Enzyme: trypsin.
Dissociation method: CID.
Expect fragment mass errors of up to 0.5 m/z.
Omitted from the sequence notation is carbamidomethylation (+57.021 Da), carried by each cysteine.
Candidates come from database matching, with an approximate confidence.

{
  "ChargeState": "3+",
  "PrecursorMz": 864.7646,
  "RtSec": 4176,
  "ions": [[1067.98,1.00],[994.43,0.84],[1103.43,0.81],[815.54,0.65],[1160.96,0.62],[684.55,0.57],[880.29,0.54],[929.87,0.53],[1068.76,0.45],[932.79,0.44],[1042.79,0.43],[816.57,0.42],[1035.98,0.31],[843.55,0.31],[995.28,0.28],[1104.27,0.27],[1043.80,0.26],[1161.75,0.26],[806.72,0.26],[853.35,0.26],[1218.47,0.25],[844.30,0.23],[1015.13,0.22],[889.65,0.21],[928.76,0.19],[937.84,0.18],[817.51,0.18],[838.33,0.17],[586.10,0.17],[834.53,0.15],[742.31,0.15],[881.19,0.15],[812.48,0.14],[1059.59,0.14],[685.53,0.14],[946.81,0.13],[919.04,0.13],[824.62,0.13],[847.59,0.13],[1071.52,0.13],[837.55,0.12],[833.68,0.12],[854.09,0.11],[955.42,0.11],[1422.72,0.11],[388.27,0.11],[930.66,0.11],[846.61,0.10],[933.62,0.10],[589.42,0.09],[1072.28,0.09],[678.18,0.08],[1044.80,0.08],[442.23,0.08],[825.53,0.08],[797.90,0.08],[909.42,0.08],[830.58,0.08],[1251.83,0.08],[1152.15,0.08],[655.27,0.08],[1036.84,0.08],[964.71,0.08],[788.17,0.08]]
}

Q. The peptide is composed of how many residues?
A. Number of residues: 23.

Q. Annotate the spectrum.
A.
m/z 1067.98: y18++
m/z 994.43: y17++
m/z 1103.43: y19++
m/z 815.54: y7
m/z 1160.96: y20++
m/z 684.55: y6
m/z 880.29: y15++
m/z 929.87: y16++
m/z 1042.79: y9
m/z 816.57: y7 13C
m/z 1043.80: y9 13C
m/z 806.72: y14++
m/z 889.65: b16++
m/z 928.76: y8
m/z 586.10: y10++
m/z 834.53: b8
m/z 742.31: y13++
m/z 812.48: y21+++
m/z 685.53: y6 13C
m/z 955.42: b17++
m/z 1422.72: b13
m/z 388.27: b4
m/z 678.18: y12++
m/z 442.23: b5-NH3
m/z 655.27: b12++
m/z 964.71: b9-NH3

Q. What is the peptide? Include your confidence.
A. TGNDAM(+15.99)EVFEQALKNIMPVLEVK, probability 0.99

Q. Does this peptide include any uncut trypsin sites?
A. Missed sites: 1, after K14.

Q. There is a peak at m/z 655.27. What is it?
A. The peak at m/z 655.27 belongs to b12++, i.e. the first 12 residues (TGNDAMEVFEQA), charge 2+.

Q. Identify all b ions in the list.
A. b4, b8, b12, b13, b16 and b17.